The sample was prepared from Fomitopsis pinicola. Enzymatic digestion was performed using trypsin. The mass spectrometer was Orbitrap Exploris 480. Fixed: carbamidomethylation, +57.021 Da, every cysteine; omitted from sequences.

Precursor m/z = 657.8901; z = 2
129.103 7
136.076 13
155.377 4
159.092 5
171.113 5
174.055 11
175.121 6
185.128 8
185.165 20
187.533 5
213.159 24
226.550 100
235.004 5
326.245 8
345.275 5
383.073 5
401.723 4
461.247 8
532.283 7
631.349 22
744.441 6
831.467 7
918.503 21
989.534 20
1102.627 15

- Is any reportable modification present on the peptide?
  No reportable modification.

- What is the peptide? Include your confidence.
  LVLASSIVAGQTR
ID confidence: firm

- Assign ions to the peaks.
  171.113 (VA internal); 175.121 (y1); 185.128 (LA internal); 185.165 (a2); 213.159 (b2); 326.245 (b3); 461.247 (y4); 532.283 (y5); 631.349 (y6); 744.441 (y7); 831.467 (y8); 918.503 (y9); 989.534 (y10); 1102.627 (y11)